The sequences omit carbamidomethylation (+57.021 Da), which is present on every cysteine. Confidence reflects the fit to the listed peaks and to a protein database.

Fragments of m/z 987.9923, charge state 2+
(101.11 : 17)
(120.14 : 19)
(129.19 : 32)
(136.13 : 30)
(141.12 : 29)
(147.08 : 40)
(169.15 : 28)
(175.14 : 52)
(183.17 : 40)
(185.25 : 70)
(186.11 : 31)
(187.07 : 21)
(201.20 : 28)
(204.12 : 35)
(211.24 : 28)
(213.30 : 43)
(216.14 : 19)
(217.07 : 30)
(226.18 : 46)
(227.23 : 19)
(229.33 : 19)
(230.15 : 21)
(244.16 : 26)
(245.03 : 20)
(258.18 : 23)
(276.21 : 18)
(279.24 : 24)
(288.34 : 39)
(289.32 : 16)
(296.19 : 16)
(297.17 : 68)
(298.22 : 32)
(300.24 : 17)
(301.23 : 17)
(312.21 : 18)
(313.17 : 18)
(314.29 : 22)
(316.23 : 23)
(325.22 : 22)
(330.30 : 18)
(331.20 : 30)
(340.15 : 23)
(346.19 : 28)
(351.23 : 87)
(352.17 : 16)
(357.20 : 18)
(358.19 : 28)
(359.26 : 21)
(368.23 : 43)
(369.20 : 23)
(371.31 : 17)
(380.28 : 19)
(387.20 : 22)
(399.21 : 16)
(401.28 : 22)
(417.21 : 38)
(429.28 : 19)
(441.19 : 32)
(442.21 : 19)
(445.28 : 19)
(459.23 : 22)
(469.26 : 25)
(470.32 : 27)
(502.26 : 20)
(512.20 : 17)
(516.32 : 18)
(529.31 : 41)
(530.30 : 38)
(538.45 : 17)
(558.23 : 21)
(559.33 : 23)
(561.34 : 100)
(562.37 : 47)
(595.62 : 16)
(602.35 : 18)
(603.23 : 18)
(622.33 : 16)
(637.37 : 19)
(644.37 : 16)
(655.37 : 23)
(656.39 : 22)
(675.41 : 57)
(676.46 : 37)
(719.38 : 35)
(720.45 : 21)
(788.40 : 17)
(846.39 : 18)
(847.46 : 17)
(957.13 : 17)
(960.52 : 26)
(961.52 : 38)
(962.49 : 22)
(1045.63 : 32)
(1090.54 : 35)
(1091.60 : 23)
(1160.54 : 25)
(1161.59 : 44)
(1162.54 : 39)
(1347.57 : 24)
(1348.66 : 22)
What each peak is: y1 = 175.14; y2 = 288.34; y4 = 529.31; y5 = 644.37; y7 = 846.39; y8 = 960.52; y10 = 1160.54; b2 = 213.30; b3 = 314.29; b4 = 429.28; b5 = 558.23; b3-18 = 296.19; a2 = 185.25; y3 or a4 = 401.28
Call: LVTDEAWAENTTDQIIR
Match confidence: 90%
PTMs: none | Bond coverage: 11 of 16 | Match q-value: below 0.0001 | Protein: Putative DNA-directed RNA polymerase beta subunit 5 (SPN3US_0241, G5DEY4) | Species: Salmonella phage | Residues whose order the peaks leave open: L1-V2, A6-W7, A8-E9, Q14-I15

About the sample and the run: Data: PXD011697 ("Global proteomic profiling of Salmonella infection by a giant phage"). Sample: Salmonella phage SPN3US. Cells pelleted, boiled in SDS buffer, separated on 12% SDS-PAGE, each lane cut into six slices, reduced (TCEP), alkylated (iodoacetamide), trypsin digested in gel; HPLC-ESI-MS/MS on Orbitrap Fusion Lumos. Sample details: material: cells; medium: M9CA medium with glucose. The digestion used trypsin. The mass spectrometer was Orbitrap Fusion Lumos. MS2 resolution: low (0.5 m/z tolerance).